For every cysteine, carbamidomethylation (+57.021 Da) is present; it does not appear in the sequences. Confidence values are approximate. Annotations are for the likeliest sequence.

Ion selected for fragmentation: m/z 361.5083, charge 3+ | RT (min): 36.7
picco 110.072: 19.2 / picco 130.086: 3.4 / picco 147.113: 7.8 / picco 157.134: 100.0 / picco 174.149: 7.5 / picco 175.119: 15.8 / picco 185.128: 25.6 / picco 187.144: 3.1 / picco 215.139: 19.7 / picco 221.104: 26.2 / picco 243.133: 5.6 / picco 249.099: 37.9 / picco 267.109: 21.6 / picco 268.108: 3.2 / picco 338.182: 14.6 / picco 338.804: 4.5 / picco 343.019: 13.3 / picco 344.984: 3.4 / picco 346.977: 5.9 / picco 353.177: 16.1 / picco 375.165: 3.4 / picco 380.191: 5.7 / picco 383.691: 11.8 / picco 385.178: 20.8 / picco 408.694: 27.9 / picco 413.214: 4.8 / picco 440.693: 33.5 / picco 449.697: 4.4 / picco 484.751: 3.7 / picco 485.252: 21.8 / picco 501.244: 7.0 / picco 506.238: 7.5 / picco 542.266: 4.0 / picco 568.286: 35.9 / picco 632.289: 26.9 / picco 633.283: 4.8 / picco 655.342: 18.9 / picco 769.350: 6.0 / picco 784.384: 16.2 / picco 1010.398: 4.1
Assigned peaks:
m/z 175.119: y1+ +R
m/z 338.182: y2+ +Y
m/z 485.252: y3+ +F
m/z 243.133: y3++
m/z 632.289: y4+ +M[+15.9949]
m/z 769.350: y5+ +H
m/z 385.178: y5++
m/z 449.697: y6++ +E
m/z 506.238: y7++ +I
m/z 185.128: b2+ +AI
m/z 568.286: y4-CH4SO+
m/z 353.177: y5-CH4SO++
m/z 440.693: y6-H2O++
m/z 157.134: a2+
m/z 249.099: int. EH-H2O
m/z 267.109: int. EH
m/z 380.191: int. IEH
m/z 110.072: imm(H)
Rank 1: AIEHM[+15.9949]FYR (very high)
Modifications: oxidation on M5
Molecular formula: C49H71N13O13S
Error: +1.4 ppm
Backbone bonds with an ion: 7 of 7
Protein: WASH complex subunit 4 (WASHC4, Q2M389)
Location: 485-492
Measured neutral mass: 1081.503 Da
Residues whose order the peaks leave open: none

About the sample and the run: The sample was taken from Homo sapiens. The proteins had been digested by trypsin. Fragmentation technique: HCD.